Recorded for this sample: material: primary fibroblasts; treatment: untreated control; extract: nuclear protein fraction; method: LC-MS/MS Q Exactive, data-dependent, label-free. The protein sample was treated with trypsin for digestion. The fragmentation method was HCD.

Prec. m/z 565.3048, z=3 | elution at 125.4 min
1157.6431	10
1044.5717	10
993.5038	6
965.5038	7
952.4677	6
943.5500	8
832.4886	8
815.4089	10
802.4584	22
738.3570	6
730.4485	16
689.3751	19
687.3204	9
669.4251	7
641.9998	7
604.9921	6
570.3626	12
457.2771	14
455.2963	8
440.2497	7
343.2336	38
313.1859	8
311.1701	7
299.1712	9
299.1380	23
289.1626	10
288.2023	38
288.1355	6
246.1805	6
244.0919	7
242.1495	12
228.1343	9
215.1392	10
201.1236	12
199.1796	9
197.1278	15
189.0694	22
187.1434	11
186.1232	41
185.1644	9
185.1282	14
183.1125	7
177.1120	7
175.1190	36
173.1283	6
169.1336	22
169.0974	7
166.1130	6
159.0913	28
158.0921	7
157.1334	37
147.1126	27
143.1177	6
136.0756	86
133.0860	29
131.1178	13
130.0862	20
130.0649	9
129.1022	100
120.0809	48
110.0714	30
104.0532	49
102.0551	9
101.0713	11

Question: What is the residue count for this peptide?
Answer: A total of 15 residues.

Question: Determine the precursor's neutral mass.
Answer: The value is 1692.893 Da, the product of (m/z − 1.00728) and 3.

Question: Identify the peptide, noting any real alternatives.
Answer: MGVGKLEM(ox)YVLNPVK (firm)

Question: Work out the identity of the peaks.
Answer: 147.1126 y1 | 246.1805 y2 | 343.2336 y3 | 457.2771 y4 | 570.3626 y5 | 669.4251 y6 | 832.4886 y7 | 189.0694 b2 | 288.1355 b3 | 129.1022 y1-H2O | 130.0862 y1-NH3 | 440.2497 y4-NH3 | 1044.5717 y9-CH4SO | 311.1701 internal NPV | 102.0551 imm(E) | 104.0532 imm(M) | 136.0756 imm(Y)

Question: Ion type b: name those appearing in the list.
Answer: b2 and b3.

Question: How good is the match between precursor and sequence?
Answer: theoretical_mz=565.3054; error=-1.0 ppm.

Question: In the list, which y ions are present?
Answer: y1, y2, y3, y4, y5, y6 and y7.

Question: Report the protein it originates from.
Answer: Microtubule-associated protein 1B (MAP1B, P46821), residues 415 to 429.